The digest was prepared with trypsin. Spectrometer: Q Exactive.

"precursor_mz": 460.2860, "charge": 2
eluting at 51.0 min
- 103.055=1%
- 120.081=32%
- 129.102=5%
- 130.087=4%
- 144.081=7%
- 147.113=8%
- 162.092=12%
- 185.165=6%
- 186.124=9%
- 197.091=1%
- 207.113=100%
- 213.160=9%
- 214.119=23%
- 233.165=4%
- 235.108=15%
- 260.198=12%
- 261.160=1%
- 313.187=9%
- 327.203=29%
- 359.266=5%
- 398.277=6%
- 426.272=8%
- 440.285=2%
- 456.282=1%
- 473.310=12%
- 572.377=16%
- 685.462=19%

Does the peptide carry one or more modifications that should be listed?
No modifications to list.

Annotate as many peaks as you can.
147.113 = y1; 260.198 = y2; 359.266 = y3; 473.310 = y4; 572.377 = y5; 685.462 = y6; 235.108 = b2; 129.102 = y1-H2O; 130.087 = y1-NH3; 456.282 = y4-NH3; 207.113 = a2; 185.165 = internal LV-CO; 186.124 = internal VN-CO; 213.160 = internal LV; 214.119 = internal VN; 233.165 = internal FL-CO; 261.160 = internal FL; 313.187 = internal VNV; 327.203 = internal LVN; 426.272 = internal LVNV; 120.081 = Imm-F

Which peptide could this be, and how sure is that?
SFLVNVLK [0.99]

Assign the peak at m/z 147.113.
Ion y1 is the peak at m/z 147.113: the last residue (K), charge 1+.

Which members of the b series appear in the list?
b2.

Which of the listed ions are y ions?
y1, y2, y3, y4, y5 and y6.

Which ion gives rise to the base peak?
m/z 207.113 is labelled a2, which refers to the first 2 residues (SF), charge 1+, minus CO.